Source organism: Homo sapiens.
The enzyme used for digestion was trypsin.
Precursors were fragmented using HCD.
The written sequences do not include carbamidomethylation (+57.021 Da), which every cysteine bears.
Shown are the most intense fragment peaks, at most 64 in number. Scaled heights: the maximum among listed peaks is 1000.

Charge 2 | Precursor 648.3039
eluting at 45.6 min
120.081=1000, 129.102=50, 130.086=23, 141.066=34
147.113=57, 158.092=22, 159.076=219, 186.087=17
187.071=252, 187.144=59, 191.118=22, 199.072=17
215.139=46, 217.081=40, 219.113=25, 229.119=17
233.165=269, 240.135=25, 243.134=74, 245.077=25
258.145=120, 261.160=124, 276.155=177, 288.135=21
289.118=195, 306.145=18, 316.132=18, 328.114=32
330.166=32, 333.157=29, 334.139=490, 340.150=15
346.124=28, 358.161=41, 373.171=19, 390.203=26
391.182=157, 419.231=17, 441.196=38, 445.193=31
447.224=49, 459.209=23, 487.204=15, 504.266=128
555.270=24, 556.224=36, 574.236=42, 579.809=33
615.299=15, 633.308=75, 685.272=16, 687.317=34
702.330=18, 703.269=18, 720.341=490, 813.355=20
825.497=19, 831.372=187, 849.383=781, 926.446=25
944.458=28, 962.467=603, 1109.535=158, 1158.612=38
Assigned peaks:
| m/z | ion |
|---|---|
| 120.081 | immonium F |
| 849.383 | y7 |
| 962.467 | y8 |
| 334.139 | b3 |
| 720.341 | y6 |
| 233.165 | FL-CO internal |
| 187.071 | b2 |
| 159.076 | a2 |
| 831.372 | y7-H2O |
| 276.155 | y2 |
| 1109.535 | y9 |
| 391.182 | y3 |
| 504.266 | y4 |
| 261.160 | FL internal |
| 258.145 | y2-H2O |
| 633.308 | y5 |
| 243.134 | LE internal |
| 147.113 | y1 |
| 129.102 | y1-H2O |
| 447.224 | b4 |
| 215.139 | LE-CO internal |
| 358.161 | ELD internal |
| 217.081 | ES internal |
| 330.166 | LES internal |
| 328.114 | ESE-H2O internal |
| 445.193 | SELD internal |
| 944.458 | y8-H2O |
| 346.124 | ESE internal |
| 390.203 | FLE internal |
| 219.113 | AF internal |
| 245.077 | DE internal |
| 555.270 | y9++ |
| 459.209 | LESE internal |
| 130.086 | y1-NH3 |
| 191.118 | AF-CO internal |
| 373.171 | y3-H2O |
| 306.145 | a3 |
| 702.330 | y6-H2O |
| 316.132 | b3-H2O |
| 229.119 | LD internal |
| 419.231 | a4 |
| 199.072 | ES-H2O internal |
| 615.299 | y5-H2O |
| 487.204 | ELDE internal |
| 340.150 | ELD-H2O internal |
Candidate peptides:
- N[Deamidated]AFLESELDEK, very strong, 99%
Elemental formula: C56H86N12O23
Matched intensity: 89%
Cleavages seen: 9 of 10
Observed mass: 1294.593 Da
Order not shown by the fragments: N1-A2